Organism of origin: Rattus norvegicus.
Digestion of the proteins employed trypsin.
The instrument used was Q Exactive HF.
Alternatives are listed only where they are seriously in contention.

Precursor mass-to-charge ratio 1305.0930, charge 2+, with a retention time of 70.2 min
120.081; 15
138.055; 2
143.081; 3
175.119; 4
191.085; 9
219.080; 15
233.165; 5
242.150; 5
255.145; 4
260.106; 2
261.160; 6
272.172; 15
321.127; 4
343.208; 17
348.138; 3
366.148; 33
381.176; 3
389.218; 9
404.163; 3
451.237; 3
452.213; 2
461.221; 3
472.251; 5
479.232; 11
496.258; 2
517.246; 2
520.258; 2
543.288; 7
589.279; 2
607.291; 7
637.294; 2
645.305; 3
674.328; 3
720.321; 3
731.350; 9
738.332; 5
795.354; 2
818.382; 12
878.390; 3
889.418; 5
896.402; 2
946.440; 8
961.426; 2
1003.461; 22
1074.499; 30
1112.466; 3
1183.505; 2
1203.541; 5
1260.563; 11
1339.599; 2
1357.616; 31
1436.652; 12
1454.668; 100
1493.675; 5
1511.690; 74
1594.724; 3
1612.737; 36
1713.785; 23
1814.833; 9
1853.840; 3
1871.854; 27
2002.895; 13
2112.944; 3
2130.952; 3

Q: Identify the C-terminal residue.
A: Arginine, i.e. R.

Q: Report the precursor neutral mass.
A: (m/z − 1.00728) × 2 = 2608.171 Da.

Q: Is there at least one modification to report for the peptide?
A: None to report.

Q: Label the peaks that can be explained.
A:
y1 175.119
y2 272.172
y3 343.208
y4 472.251
y5 543.288
y6 674.328
y7 731.350
y8 818.382
y9 889.418
y10 946.440
y11 1003.461
y12 1074.499
y13 1203.541
y14 1260.563
y15 1357.616
y16 1454.668
y17 1511.690
y18 1612.737
y19 1713.785
y20 1814.833
y21 1871.854
y22 2002.895
y23 2130.952
b2 219.080
b3 366.148
b4 479.232
b5 607.291
b6 738.332
b7 795.354
b8 896.402
y2-NH3 255.145
y15-H2O 1339.599
y16-H2O 1436.652
y17-H2O 1493.675
y18-H2O 1594.724
y21-H2O 1853.840
y23-H2O 2112.944
b3-H2O 348.138
b4-H2O 461.221
b5-H2O 589.279
b6-H2O 720.321
b8-H2O 878.390
a2 191.085
a4 451.237
internal FL-CO 233.165
internal LQ 242.150
internal QM 260.106
internal FL 261.160
internal PPGE 381.176
internal FLQ 389.218
internal PPGEA 452.213
internal MFLQ 520.258
imm. F 120.081

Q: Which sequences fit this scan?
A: SMFLQMGTTTGPPGEAGGASGMAEAPR 0.99

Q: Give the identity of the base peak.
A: At m/z 1454.668: y16, corresponding to the last 16 residues (PPGEAGGASGMAEAPR), charge 1+.

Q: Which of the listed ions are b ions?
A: b2, b3, b4, b5, b6, b7 and b8.